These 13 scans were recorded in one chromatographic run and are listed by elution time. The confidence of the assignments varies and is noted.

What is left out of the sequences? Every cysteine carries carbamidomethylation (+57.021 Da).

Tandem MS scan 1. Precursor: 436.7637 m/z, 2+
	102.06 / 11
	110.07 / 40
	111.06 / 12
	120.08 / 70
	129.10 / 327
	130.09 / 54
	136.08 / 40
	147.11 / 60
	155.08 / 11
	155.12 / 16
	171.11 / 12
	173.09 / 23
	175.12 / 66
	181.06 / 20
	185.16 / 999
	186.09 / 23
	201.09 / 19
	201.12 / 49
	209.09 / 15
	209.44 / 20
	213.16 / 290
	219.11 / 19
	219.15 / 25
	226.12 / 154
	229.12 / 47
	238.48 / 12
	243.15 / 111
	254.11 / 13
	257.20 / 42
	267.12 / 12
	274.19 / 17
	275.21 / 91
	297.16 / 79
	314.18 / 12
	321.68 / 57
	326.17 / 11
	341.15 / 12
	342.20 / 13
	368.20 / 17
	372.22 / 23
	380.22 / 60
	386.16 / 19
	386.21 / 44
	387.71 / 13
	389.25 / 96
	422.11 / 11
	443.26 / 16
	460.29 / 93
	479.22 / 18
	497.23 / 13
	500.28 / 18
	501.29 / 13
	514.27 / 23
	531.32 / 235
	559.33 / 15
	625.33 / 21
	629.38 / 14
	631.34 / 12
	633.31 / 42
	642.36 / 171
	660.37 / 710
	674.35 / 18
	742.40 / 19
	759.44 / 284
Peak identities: {"185.16": "a2", "660.37": "y6", "129.10": "y1-H2O", "213.16": "b2", "759.44": "y7", "531.32": "y5", "642.36": "y6-H2O", "243.15": "internal-NK", "389.25": "y3", "460.29": "y4", "275.21": "y2", "147.11": "y1", "380.22": "y7++", "321.68": "y6-H2O++", "130.09": "y1-NH3", "201.12": "internal-VE-CO", "229.12": "internal-VE", "257.20": "y2-H2O", "372.22": "y3-NH3", "186.09": "internal-AN", "173.09": "internal-EA-CO", "201.09": "internal-EA", "443.26": "y4-NH3", "342.20": "b3", "102.06": "imm(E)"}
Candidates, best first:
1. IVEAANKK [99%]
Modifications: none
Protein's organism: Homo sapiens

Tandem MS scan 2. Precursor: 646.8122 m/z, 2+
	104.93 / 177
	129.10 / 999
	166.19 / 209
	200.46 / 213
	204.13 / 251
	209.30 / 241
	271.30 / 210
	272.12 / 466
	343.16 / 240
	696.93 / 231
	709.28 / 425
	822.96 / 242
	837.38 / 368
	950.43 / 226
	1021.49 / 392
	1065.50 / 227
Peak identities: {"129.10": "y1-H2O", "272.12": "b3", "709.28": "y6", "1021.49": "y9", "837.38": "y7", "204.13": "y2", "343.16": "b4"}
Candidates, best first:
1. DGVALKCEESGK [90%]
Modifications: only the fixed ones
Protein's organism: Homo sapiens

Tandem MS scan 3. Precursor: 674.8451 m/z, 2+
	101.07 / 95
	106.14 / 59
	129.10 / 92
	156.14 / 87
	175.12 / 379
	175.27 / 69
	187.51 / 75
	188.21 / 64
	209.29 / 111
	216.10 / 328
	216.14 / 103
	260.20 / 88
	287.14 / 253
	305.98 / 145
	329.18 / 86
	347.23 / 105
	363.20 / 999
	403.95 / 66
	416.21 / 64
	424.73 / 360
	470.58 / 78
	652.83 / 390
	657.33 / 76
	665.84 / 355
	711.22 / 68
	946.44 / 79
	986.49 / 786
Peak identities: {"363.20": "y3", "986.49": "b10", "175.12": "y1", "424.73": "y7++", "665.84": "precursor-H2O++", "216.10": "b3", "287.14": "b4", "657.33": "b7"}
Candidates, best first:
1. TGGAVDRLTDTSR [99%]
Modifications: none
Protein's organism: Homo sapiens

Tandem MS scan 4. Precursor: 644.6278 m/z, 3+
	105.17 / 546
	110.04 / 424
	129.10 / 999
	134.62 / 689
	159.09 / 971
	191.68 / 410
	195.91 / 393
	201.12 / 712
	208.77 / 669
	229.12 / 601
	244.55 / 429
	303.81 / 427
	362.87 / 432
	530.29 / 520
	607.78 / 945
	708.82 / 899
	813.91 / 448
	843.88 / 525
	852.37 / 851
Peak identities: {"159.09": "imm(W)", "607.78": "y10++", "708.82": "y12++", "852.37": "y14++", "201.12": "a2", "229.12": "b2", "843.88": "y14-NH3++"}
Candidates, best first:
1. VEWTSDTVDNEHMGRR [60%]

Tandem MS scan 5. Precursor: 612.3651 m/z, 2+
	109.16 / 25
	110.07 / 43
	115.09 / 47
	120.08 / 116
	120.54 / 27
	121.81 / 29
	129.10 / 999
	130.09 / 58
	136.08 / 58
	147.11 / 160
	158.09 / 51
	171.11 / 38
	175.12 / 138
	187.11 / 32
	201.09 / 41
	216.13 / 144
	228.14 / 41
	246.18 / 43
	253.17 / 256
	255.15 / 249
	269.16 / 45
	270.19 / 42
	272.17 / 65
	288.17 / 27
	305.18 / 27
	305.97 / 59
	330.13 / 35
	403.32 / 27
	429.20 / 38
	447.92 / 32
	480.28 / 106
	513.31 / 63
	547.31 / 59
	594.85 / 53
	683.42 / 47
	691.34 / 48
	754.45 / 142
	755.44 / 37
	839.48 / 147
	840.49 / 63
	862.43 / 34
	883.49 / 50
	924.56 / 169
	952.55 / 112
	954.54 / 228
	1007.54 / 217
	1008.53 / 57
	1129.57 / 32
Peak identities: {"253.17": "b2-NH3", "255.15": "y2-NH3", "954.54": "y10", "924.56": "a10", "839.48": "b9", "754.45": "y8", "175.12": "y1", "952.55": "b10", "272.17": "y2", "513.31": "y5", "547.31": "y11-NH3++", "158.09": "y1-NH3", "883.49": "y9", "683.42": "y7", "270.19": "b2"}
Candidates, best first:
1. LRAEAGLGALPR [99%]
Modifications: none
Protein's organism: Homo sapiens

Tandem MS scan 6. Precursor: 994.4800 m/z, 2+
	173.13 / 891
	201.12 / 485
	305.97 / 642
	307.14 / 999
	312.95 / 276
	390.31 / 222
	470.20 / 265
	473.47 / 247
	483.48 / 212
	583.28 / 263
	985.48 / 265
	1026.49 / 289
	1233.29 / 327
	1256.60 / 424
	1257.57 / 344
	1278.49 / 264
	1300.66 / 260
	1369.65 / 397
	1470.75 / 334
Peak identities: {"307.14": "y2", "173.13": "a2", "201.12": "b2", "1256.60": "y10", "1369.65": "y11", "1026.49": "y8", "470.20": "y3", "985.48": "precursor-H2O++", "583.28": "y4"}
Candidates, best first:
1. SLESTTLTEKEGEIYCK [90%]
Modifications: only the fixed ones
Protein's organism: Homo sapiens

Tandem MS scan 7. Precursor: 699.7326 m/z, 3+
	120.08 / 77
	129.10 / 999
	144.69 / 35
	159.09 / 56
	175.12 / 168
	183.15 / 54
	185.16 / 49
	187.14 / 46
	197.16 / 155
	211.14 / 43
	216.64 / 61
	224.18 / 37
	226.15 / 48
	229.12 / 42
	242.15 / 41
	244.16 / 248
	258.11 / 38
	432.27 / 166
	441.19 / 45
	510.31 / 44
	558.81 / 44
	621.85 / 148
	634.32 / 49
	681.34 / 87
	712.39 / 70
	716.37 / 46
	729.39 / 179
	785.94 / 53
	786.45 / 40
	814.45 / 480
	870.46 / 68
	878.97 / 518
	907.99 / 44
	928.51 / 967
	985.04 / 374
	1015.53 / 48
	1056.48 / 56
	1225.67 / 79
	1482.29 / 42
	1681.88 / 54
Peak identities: {"928.51": "y16++", "878.97": "y15++", "814.45": "y14++", "985.04": "y17++", "729.39": "y12++", "175.12": "y1", "432.27": "y3", "621.85": "y10++", "1225.67": "y10-NH3", "870.46": "y15-NH3++", "216.64": "y3++", "159.09": "imm(W)", "183.15": "internal-PI-CO", "785.94": "y13++", "634.32": "y5", "1015.53": "y8-NH3", "716.37": "y6-NH3", "211.14": "internal-PI", "229.12": "internal-VE", "224.18": "b2-H2O"}
Candidates, best first:
1. KIVEGISQPIWLVSDTRR [99%]
Modifications: none
Protein's organism: Homo sapiens

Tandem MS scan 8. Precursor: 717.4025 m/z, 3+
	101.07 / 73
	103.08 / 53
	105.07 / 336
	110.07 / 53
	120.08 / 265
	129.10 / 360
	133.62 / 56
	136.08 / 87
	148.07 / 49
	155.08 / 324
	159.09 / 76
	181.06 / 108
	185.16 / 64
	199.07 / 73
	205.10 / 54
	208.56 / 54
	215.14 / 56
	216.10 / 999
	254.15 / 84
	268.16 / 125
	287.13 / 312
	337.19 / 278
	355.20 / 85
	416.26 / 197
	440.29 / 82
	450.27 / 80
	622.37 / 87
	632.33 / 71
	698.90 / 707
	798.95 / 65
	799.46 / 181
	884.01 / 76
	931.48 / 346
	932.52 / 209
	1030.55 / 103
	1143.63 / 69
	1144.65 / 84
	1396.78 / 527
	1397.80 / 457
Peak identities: {"216.10": "b2", "698.90": "y14++", "1396.78": "y14", "931.48": "y9", "155.08": "internal-PG", "287.13": "b3", "932.52": "y19++", "416.26": "y4", "268.16": "internal-PGI", "1030.55": "y10", "355.20": "internal-PGIS", "254.15": "internal-PGV", "884.01": "y18++", "101.07": "imm(Q)", "199.07": "b2-NH3", "632.33": "y6", "1143.63": "y11", "798.95": "y16++"}
Candidates, best first:
1. SQAPGISLPGVLVGNKTDLAGR [90%]
Modifications: none
Protein's organism: Homo sapiens

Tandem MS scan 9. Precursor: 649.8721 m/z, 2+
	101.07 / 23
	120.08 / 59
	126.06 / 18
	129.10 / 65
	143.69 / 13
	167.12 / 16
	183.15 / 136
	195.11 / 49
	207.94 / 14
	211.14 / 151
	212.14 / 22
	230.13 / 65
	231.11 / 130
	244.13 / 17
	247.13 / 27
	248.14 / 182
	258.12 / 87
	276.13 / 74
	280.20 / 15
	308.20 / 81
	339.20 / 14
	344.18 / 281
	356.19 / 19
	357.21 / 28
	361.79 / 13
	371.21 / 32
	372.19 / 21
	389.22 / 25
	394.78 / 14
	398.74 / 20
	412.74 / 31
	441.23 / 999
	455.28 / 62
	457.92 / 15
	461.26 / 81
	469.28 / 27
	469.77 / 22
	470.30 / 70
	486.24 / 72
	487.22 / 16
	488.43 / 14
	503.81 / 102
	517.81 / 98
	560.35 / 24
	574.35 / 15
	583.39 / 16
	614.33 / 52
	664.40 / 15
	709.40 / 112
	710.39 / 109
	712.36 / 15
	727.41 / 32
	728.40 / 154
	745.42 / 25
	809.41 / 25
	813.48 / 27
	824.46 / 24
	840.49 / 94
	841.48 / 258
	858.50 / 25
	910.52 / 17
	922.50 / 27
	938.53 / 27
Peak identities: {"441.23": "y4", "344.18": "y3", "841.48": "b7-NH3", "248.14": "a2", "728.40": "b6-NH3", "211.14": "internal-LP", "183.15": "internal-LP-CO", "517.81": "b9-H2O++", "840.49": "b7-H2O", "258.12": "b2-H2O", "308.20": "internal-LPP", "276.13": "b2", "486.24": "b4-H2O", "470.30": "internal-IDKL", "120.08": "imm(F)", "614.33": "b5-H2O", "195.11": "internal-PP", "371.21": "b3-H2O", "727.41": "b6-H2O", "357.21": "internal-IDK", "247.13": "y2", "469.28": "b8-H2O++", "938.53": "b8-NH3", "858.50": "b7", "745.42": "b6", "389.22": "b3", "101.07": "a1", "469.77": "b8-NH3++", "372.19": "b3-NH3", "244.13": "internal-DK", "910.52": "y8", "487.22": "b4-NH3", "167.12": "internal-PP-CO", "574.35": "b10-H2O++"}
Candidates, best first:
1. QFIDKLLPPID [99%]
Modifications: none
Protein's organism: Homo sapiens

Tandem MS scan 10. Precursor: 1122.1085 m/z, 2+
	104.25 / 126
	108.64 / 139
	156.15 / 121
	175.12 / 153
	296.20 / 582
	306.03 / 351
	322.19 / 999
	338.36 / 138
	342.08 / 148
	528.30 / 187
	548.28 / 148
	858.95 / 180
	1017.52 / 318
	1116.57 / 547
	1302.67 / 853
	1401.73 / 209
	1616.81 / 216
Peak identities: {"322.19": "y2", "1302.67": "y11", "296.20": "b3-H2O", "1116.57": "y9", "1017.52": "y8", "1616.81": "y14", "1401.73": "y12", "528.30": "b5", "175.12": "y1"}
Candidates, best first:
1. LSLVDVSQVSVVHTLQTDFR [90%]
Modifications: none
Protein's organism: Homo sapiens

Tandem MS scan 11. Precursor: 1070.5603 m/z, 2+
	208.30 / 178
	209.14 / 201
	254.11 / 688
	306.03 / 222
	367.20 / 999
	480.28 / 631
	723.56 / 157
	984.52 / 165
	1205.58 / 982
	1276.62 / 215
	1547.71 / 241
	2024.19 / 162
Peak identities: {"367.20": "b4", "1205.58": "y11", "254.11": "b3", "480.28": "b5", "1276.62": "y12"}
Candidates, best first:
1. (ac)-PGGLLLGDVAPNFEANTTVGR [90%]
Modifications: acetylation on the N-terminus
Protein's organism: Homo sapiens

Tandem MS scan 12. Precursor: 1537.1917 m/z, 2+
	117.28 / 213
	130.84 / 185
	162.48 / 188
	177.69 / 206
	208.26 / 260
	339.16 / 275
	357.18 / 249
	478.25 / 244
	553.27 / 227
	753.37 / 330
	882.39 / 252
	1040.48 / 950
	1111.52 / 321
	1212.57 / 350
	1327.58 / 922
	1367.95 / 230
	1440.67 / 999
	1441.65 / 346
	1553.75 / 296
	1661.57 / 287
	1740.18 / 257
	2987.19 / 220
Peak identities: {"1440.67": "y13", "1040.48": "y9", "1327.58": "y12", "1212.57": "y11", "753.37": "y6", "1111.52": "y10", "1553.75": "y14", "339.16": "b3-H2O", "357.18": "b3", "478.25": "y4", "553.27": "b5-H2O"}
Candidates, best first:
1. QVEVDCQQCMLEILDTAGTEQFTAMR [90%]
Modifications: only the fixed ones
Protein's organism: Homo sapiens

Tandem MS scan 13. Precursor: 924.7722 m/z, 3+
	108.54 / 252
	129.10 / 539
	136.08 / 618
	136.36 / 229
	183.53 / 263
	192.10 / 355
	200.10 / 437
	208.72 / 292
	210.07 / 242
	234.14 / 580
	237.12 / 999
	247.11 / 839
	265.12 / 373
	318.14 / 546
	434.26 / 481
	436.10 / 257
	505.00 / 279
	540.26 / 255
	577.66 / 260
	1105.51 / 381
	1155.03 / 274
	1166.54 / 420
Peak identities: {"237.12": "a2", "247.11": "b2-H2O", "136.08": "imm(Y)", "234.14": "y2", "318.14": "b3-H2O", "129.10": "y1-H2O", "434.26": "y4", "200.10": "internal-AQ", "1166.54": "y10", "1105.51": "y19++", "265.12": "b2", "1155.03": "y20++", "540.26": "y9++"}
Candidates, best first:
1. YTAQVDAEEKEDVKSCAEWVSLSK [90%]
Modifications: only the fixed ones
Protein's organism: Homo sapiens

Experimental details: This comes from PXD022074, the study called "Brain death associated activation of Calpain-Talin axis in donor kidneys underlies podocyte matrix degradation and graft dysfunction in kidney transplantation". Species sampled: Homo sapiens. Protease for the digest: trypsin. The instrument was Q Exactive HF.